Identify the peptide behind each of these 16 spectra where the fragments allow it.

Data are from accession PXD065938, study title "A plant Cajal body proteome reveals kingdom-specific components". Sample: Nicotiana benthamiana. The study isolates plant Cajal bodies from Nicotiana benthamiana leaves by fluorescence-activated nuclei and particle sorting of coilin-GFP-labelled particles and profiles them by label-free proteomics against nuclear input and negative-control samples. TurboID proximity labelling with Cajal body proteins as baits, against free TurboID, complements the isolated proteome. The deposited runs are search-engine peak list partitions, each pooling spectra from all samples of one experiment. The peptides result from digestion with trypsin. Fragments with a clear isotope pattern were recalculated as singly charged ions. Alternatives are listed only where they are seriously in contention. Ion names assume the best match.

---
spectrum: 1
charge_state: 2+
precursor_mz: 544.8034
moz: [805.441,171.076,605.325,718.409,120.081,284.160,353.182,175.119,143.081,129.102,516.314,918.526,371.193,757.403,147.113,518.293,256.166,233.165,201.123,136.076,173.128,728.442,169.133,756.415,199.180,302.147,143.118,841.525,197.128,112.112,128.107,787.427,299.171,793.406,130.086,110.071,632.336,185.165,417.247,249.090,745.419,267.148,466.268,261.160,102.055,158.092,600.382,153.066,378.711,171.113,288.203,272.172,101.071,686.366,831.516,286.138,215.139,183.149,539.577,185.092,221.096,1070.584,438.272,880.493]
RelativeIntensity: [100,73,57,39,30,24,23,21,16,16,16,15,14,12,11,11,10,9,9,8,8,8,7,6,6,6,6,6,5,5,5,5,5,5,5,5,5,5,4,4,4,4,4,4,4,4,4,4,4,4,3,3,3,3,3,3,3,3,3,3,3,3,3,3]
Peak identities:
y1 +R	175.119
y3 +IE	417.247
y4 +T	518.293
y5 +S	605.325
y6 +L	718.409
y7 +S	805.441
y8 +L	918.526
b2 +(+26.02)-SG	171.076
b3 +L	284.160
b4 +S	371.193
y1-NH3	158.092
y7-H2O	787.427
b2-H2O	153.066
b4-H2O	353.182
b5-H2O	466.268
a2	143.081
a3	256.166
int GL-CO	143.118
int GL	171.113
int LS-CO	173.128
int TI-H2O	197.128
int LS	201.123
int TI	215.139
imm(E)	102.055
Likeliest peptide: (+26.02)-SGLSLSTIER (strong, 85%)
Error: +4.5 ppm; Backbone bonds with an ion: 7 of 9; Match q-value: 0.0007; Order not fixed by the main ion series: S1-G2, I8-E9

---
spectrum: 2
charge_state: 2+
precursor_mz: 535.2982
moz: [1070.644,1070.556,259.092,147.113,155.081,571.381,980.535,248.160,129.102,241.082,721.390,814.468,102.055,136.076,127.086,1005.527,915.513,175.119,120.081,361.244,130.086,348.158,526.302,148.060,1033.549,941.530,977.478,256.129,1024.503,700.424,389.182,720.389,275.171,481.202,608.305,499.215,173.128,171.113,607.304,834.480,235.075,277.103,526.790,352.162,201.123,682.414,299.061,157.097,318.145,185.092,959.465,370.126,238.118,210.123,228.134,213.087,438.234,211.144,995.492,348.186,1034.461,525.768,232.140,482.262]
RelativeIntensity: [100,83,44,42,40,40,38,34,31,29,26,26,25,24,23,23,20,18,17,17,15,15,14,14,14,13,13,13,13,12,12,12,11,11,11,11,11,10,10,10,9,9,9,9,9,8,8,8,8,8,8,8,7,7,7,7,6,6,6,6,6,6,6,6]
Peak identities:
y1 +K	147.113
y2 +T	248.160
y3 +I	361.244
y5 +PI	571.381
y6 +E	700.424
y7 +N	814.468
y8 +T	915.513
b2 +(+26.02)-AG	155.081
b3 +T	256.129
b5 +NE	499.215
y1-H2O	129.102
y1-NH3	130.086
y6-H2O	682.414
b3-H2O	238.118
b4-H2O	352.162
b5-H2O	481.202
a2	127.086
a3	228.134
precursor-NH3^2	526.790
imm(E)	102.055
Likeliest peptide: (+26.02)-AGTNEPIITK (strong, 85%)
Error: +0.3 ppm; Backbone bonds with an ion: 7 of 9; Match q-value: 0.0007; Order not fixed by the main ion series: A1-G2, P6-I7

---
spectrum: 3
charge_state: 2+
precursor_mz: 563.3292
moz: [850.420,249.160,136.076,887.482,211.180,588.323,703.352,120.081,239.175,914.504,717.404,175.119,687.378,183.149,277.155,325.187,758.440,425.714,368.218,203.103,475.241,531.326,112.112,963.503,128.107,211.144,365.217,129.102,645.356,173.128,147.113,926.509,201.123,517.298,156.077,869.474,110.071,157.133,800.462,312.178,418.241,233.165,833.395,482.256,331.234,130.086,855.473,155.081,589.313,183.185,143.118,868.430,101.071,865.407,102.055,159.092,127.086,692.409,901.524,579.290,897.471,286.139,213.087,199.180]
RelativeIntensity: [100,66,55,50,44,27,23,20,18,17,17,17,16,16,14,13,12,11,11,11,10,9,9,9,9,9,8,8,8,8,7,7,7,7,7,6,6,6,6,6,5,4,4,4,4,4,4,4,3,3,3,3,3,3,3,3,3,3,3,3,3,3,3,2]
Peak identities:
y1 +K	147.113
y3 +AL	331.234
y5 +GE	517.298
y6 +Q	645.356
y7 +I	758.440
y8 +E	887.482
b2 +(+26.02)-IV	239.175
b3 +E	368.218
y1-H2O	129.102
y1-NH3	130.086
y8-H2O	869.474
a1	112.112
a2	211.180
imm(Q)	101.071
imm(E)	102.055
Likeliest peptide: (+26.02)-IVEIQGEALK (moderate, 75%)

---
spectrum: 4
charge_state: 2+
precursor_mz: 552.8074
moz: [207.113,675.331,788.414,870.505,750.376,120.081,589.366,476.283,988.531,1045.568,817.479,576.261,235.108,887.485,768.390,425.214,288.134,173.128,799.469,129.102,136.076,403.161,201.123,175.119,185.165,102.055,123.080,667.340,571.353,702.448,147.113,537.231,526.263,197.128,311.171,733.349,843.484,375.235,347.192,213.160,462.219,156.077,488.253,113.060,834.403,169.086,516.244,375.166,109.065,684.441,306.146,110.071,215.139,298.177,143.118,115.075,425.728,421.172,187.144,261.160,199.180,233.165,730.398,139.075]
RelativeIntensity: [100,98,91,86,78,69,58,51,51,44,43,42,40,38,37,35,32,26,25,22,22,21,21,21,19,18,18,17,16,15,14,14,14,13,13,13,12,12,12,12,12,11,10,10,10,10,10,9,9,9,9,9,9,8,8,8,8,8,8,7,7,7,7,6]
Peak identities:
y1 +R	175.119
y3 +SI	375.235
y4 +T	476.283
y5 +I	589.366
y6 +I	702.448
y7 +D(-18.01)	799.469
y8 +A	870.505
b2 +SF	235.108
b3 +A	306.146
b4 +D(-18.01)	403.161
b5 +I	516.244
y5-H2O	571.353
y6-H2O	684.441
b3-H2O	288.134
a2	207.113
a4	375.166
a5	488.253
imm(F)	120.081
Likeliest peptide: SFAD(-18.01)IITSIR (strong, 85%)
Error: +2.5 ppm; Backbone bonds with an ion: 7 of 9; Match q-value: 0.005; Order not fixed by the main ion series: S1-F2, S8-I9

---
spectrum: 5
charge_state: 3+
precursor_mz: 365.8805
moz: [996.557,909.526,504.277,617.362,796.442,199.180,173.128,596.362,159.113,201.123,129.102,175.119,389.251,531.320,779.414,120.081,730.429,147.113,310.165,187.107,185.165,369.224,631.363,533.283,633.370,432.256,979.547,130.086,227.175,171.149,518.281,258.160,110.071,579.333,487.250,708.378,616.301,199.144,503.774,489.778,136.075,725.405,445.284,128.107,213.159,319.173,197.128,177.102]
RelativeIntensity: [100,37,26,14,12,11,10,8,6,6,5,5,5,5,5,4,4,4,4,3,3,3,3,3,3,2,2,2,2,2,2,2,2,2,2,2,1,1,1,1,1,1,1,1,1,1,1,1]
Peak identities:
y1 +R	175.119
y3 +PP	369.224
y5 +AR	596.362
y6 +E	725.405
y7 +A	796.442
y8 +L	909.526
y9 +S	996.557
b2 +VS	187.107
y5-NH3	579.333
y6-NH3	708.378
y7-NH3	779.414
y9-H2O^2	489.778
a2	159.113
int SL-CO	173.128
int SL	201.123
Likeliest peptide: VSLAEARPPR (moderate, 75%)

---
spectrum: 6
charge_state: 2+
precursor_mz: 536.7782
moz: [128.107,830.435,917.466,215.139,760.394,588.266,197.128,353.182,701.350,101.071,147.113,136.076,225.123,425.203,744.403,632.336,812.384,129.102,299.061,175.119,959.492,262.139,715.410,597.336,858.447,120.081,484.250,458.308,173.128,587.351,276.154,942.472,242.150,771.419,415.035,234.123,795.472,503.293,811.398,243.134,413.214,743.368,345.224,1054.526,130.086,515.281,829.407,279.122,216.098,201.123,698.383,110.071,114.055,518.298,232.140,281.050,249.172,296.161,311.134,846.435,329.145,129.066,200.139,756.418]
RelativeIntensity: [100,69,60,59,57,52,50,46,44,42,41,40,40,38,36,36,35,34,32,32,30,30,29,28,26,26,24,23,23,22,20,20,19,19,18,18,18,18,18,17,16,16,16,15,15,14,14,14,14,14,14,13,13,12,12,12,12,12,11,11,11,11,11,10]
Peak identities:
y1 +K	147.113
y2 +D	262.139
y3 +Y	425.203
y4 +Y	588.266
y5 +L	701.350
y6 +Q	829.407
b2 +EL	243.134
y1-H2O	129.102
y1-NH3	130.086
y6-H2O	811.398
y6-NH3	812.384
b2-H2O	225.123
b3-H2O	353.182
a2	215.139
int LQLY	518.298
imm(Q)	101.071
imm(Y)	136.076
Likeliest peptide: ELQLYYDK as its M+1 isotope (strong, 90%)
Backbone bonds with an ion: 6 of 7; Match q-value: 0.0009; Order not fixed by the main ion series: E1-L2

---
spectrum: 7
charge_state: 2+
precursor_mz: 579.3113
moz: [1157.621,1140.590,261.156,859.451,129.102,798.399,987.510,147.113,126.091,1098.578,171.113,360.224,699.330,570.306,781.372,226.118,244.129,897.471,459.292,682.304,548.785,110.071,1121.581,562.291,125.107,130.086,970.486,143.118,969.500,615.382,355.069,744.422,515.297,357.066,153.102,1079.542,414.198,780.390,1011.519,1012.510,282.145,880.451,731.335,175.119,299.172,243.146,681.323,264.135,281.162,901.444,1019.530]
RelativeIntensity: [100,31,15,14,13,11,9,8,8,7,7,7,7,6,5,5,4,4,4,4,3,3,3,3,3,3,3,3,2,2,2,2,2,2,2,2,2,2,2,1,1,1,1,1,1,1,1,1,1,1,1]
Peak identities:
y1 +K	147.113
y2 +N	261.156
y3 +V	360.224
y4 +V	459.292
y6 +GV	615.382
y7 +E	744.422
y8 +D	859.451
y9 +Q	987.510
b1 +(+42.01)-K	171.113
b2 +Q	299.172
b3 +D	414.198
b6 +EGV	699.330
b7 +V	798.399
b8 +V	897.471
y1-H2O	129.102
y1-NH3	130.086
y2-H2O	243.146
y2-NH3	244.129
y9-H2O	969.500
y9-NH3	970.486
b2-H2O	281.162
b2-NH3	282.145
b6-H2O	681.323
b6-NH3	682.304
b7-H2O	780.390
b7-NH3	781.372
a1	143.118
precursor-H2O^2	570.306
precursor	1157.621
Likeliest peptide: (+42.01)-KQDEGVVVNK (strong, 90%)
Error: -0.7 ppm; Backbone bonds with an ion: 8 of 9; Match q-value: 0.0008; Order not fixed by the main ion series: G5-V6

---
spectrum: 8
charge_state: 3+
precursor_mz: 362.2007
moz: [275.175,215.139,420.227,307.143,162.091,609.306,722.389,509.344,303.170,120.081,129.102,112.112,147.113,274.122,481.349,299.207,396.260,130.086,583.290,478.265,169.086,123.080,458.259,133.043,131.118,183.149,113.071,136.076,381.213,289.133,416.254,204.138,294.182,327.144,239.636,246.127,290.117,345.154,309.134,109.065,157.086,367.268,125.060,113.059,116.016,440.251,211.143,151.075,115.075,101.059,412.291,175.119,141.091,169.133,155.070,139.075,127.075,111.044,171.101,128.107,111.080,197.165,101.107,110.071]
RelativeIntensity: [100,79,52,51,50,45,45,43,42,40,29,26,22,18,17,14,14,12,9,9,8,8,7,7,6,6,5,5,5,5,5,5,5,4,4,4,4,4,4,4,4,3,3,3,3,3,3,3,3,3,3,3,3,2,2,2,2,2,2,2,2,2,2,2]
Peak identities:
y1 +K	147.113
y2 +F	294.182
y3 +S	381.213
y4 +P	478.265
y4^2	239.636
b4	458.259
b5^2 +F	303.170
y1-H2O	129.102
y1-NH3	130.086
b4-H2O	440.251
imm(K)	101.107
imm(F)	120.081
Likeliest peptide: DKLTFPSFK as its M+2 isotope (strong, 90%)
Backbone bonds with an ion: 5 of 8; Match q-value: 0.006; Order not fixed by the main ion series: D1-T4

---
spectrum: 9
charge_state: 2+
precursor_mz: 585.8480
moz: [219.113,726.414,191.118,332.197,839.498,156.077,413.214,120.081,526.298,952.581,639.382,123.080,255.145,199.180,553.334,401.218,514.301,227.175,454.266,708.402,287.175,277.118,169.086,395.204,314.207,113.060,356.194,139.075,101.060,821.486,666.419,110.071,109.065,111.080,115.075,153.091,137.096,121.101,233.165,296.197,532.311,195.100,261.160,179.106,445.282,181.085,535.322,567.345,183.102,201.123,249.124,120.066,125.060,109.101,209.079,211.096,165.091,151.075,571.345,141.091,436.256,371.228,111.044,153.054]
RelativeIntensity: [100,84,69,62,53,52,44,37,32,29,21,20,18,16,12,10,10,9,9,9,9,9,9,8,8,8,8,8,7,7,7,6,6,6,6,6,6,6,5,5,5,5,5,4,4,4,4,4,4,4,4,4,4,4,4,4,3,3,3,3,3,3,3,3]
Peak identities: none made
Likeliest peptide: unidentified

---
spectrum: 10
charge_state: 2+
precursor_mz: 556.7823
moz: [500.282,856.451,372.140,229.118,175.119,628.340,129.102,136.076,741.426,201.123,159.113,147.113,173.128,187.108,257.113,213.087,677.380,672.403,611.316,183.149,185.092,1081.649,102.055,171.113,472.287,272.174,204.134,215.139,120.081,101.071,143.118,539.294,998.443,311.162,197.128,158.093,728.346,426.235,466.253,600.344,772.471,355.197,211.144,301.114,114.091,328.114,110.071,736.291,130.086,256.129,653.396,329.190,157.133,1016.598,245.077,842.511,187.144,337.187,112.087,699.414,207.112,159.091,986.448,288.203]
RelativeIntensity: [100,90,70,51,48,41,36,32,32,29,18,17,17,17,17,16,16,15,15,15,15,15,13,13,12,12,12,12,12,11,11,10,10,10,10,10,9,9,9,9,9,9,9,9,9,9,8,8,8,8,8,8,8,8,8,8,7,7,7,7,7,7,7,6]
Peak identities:
y1 +R	175.119
y4 +PID	500.282
y5 +Q	628.340
y6 +I	741.426
y7 +D	856.451
b2 +(+26.02)-TE	257.113
b3 +D	372.140
y1-NH3	158.093
y5-NH3	611.316
a2	229.118
int PI-CO	183.149
int PI	211.144
int ED	245.077
imm(Q)	101.071
imm(E)	102.055
imm(R-NH3)	112.087
Likeliest peptide: (+26.02)-TEDIQPIDR (moderate, 80%)

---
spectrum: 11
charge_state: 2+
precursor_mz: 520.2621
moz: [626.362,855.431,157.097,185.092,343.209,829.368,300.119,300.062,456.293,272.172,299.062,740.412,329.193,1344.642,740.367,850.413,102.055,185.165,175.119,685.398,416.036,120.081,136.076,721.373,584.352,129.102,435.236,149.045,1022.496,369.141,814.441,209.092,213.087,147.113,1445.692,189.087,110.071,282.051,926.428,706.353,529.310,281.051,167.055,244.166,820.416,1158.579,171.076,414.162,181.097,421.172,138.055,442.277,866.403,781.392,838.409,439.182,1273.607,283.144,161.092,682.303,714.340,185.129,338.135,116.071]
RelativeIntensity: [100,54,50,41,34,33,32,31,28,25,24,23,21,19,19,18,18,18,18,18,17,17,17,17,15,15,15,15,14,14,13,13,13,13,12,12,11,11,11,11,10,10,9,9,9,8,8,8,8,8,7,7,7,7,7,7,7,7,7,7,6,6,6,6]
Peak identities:
y1 +R	175.119
y2 +P	272.172
y3 +G	329.193
y4 +I	442.277
y5 +S	529.310
y6 +P	626.362
y7 +N	740.412
y8 +D	855.431
b2 +(+26.02)-SA	185.092
b3 +D	300.119
b4 +N	414.162
y8-NH3	838.409
a2	157.097
Likeliest peptide: (+26.02)-SADNPSIGPR (moderate, 65%)

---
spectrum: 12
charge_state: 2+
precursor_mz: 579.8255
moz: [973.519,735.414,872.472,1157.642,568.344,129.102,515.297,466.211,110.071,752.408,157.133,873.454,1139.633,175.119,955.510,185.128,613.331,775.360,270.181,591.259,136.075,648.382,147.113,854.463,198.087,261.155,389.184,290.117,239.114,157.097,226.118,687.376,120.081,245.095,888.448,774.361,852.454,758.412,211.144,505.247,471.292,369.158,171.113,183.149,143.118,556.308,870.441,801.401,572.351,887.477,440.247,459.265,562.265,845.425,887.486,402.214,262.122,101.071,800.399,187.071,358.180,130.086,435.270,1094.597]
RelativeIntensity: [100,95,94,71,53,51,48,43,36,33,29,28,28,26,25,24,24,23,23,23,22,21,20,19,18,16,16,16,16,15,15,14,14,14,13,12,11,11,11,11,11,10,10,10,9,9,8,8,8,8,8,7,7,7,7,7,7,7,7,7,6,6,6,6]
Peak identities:
y1 +R	175.119
y3 +LF	435.270
y5 +NV	648.382
y6 +S	735.414
y7 +H	872.472
y8 +T	973.519
b2 +AL	185.128
y7-H2O	854.463
y8-H2O	955.510
a2	157.133
precursor	1157.642
imm(H)	110.071
imm(F)	120.081
Likeliest peptide: ALTHSNVLFR as its M+1 isotope (very strong, 99%)
Backbone bonds with an ion: 6 of 9; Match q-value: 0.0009; Order not fixed by the main ion series: A1-L2, N6-V7, L8-F9

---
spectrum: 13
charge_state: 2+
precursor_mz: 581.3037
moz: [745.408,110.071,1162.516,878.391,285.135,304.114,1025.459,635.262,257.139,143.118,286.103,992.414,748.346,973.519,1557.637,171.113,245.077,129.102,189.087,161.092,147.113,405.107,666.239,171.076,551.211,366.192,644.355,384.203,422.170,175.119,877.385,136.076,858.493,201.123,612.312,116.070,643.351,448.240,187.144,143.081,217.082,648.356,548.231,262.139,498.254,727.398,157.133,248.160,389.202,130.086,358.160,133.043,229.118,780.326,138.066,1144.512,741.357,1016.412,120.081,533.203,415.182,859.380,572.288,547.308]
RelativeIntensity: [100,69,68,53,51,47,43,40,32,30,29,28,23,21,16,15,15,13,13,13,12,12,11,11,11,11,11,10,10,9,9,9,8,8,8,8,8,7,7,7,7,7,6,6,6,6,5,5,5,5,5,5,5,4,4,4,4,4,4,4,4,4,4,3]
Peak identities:
y1 +K	147.113
y2 +T	248.160
y4 +AE	448.240
y5 +V	547.308
y6 +T	648.356
y7 +P	745.408
y8 +L	858.493
y9 +D	973.519
b2 +ST	189.087
b3 +D	304.114
y1-H2O	129.102
y1-NH3	130.086
y7-H2O	727.398
b2-H2O	171.076
b3-H2O	286.103
a2	161.092
int PTVAE	498.254
Likeliest peptide: STDLPTVAETK (very strong, 99%)
Error: +0.3 ppm; Backbone bonds with an ion: 8 of 10; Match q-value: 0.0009; Termini: one end was not made by the enzyme; Order not fixed by the main ion series: S1-T2, A8-E9

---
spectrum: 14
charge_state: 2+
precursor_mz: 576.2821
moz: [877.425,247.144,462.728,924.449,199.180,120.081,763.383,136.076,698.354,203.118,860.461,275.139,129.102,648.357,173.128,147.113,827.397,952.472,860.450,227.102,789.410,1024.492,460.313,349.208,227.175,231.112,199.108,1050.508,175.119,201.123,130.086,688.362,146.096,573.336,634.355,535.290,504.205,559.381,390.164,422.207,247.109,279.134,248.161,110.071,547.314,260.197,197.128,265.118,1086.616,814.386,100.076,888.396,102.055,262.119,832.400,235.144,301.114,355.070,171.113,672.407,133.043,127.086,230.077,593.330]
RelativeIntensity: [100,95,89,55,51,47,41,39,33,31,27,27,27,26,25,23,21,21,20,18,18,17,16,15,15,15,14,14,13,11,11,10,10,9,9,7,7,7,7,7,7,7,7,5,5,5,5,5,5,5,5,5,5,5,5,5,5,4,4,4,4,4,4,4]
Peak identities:
y1 +K	147.113
y2 +T	248.161
y3 +T	349.208
y6 +ALD	648.357
y7 +D	763.383
y8 +N	877.425
y9 +F	1024.492
b2 +(+26.02)-TF	275.139
b4 +ND	504.205
y1-H2O	129.102
y1-NH3	130.086
a1	100.076
a2	247.144
int NDA	301.114
imm(F)	120.081
Likeliest peptide: (+26.02)-TFNDALDTTK (weak, 60%)

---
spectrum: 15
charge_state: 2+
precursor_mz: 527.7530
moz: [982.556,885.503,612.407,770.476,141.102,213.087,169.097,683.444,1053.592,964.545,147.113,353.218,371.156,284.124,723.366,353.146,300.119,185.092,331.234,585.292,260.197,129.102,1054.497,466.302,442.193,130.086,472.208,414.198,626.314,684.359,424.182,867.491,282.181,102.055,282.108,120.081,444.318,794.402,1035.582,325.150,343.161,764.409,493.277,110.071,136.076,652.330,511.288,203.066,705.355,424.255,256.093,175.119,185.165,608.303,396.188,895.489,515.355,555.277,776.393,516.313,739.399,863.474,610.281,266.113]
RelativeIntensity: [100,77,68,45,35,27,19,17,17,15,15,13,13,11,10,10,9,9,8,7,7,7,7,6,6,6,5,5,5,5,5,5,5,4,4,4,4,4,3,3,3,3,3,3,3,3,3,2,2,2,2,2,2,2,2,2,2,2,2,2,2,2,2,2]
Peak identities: none made
Likeliest peptide: no confident match

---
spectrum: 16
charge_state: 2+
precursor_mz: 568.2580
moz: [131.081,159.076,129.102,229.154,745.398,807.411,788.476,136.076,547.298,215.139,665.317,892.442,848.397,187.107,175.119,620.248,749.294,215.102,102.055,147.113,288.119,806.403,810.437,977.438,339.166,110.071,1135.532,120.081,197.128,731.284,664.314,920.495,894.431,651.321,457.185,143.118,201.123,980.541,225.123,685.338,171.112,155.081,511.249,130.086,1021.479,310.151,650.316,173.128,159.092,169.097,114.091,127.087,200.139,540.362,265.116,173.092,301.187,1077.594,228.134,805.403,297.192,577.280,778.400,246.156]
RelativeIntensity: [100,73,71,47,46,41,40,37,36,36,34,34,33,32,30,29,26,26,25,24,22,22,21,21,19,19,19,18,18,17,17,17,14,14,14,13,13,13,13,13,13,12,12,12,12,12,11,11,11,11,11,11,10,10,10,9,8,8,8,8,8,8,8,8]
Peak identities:
y2 +PL	229.154
y6	685.338
y7 +Y	848.397
y8 +E	977.438
b2 +SA	159.076
b3 +E	288.119
y1-H2O	114.091
a2	131.081
int THA	310.151
int M(+15.99)THA	457.185
imm(E)	102.055
imm(H)	110.071
imm(Y)	136.076
Likeliest peptide: SAEYM(+15.99)THAPL (weak, 50%)